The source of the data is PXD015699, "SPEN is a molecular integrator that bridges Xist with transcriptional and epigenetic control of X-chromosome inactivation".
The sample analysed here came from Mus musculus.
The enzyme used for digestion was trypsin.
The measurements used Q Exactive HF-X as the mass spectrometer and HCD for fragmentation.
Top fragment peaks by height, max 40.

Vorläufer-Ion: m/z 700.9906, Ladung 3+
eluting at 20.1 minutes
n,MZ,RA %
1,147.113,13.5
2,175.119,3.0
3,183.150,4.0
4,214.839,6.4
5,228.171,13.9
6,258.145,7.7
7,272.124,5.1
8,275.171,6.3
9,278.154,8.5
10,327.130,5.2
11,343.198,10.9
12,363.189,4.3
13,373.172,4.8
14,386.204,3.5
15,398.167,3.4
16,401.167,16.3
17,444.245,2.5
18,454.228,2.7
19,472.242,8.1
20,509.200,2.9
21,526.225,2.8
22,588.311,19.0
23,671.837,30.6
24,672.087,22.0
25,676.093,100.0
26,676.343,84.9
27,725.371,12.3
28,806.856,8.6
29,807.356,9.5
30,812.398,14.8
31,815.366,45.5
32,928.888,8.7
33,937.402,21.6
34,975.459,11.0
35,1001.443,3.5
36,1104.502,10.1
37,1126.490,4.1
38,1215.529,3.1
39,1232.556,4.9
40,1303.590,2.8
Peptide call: VKDEPDNAQEYSHGQQQK
Chance of being right: 99%
Elemental formula: C87H133N27O34
Error: -0.4 ppm
From protein: Zinc finger MYM-type protein 4 (Zmym4, A2A791)
Species: Mus musculus
Assignments:
147.113 y1
228.171 b2
258.145 y2-NH3
275.171 y2
327.130 internal-PDN
343.198 b3
363.189 y6++
373.172 internal-KDE
386.204 y3-NH3
398.167 internal-PDNA
444.245 a4
454.228 b4-H2O
472.242 b4
526.225 internal-PDNAQ
588.311 y5
725.371 y6
806.856 y14-NH3++
807.356 y14-NH3++ isotope
812.398 y7
815.366 y14++
928.888 y16-NH3++
937.402 y16++
975.459 y8
1001.443 y17++
1104.502 y9
1126.490 b10
1215.529 y10-NH3
1232.556 y10
1303.590 y11